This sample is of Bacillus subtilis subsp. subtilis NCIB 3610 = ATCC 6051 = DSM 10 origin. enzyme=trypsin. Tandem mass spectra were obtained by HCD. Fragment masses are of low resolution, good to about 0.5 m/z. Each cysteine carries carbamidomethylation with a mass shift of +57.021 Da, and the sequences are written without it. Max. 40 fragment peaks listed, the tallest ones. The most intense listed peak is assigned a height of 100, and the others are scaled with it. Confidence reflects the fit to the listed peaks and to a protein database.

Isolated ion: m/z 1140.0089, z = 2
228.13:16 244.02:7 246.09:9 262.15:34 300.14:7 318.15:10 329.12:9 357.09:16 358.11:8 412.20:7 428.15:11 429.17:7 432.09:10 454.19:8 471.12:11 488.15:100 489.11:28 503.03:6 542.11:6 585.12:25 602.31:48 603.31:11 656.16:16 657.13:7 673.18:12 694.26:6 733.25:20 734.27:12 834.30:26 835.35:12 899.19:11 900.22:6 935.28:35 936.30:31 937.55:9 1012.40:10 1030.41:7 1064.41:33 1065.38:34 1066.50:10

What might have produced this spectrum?
GLGEMNADQLWETTMNPESR
Confidence: 99%
Close rivals: none

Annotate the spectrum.
b3 228.13
y2-H2O 244.02
y2 262.15
a4 329.12
b4 357.09
y4-NH3 or b5-NH3 471.12
y4 or b5 488.15
b6-NH3 585.12
y5 602.31
y5+i 603.31
b7-NH3 656.16
b7-NH3+i 657.13
b7 673.18
y6 733.25
y6+i 734.27
y7 834.30
y7+i 835.35
b9-NH3 899.19
b9-NH3+i 900.22
y8 935.28
b10-NH3 1012.40
y9 1064.41

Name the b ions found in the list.
b3, b4 and b7.

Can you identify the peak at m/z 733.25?
At m/z 733.25: y6, corresponding to the last 6 residues (MNPESR), charge 1+.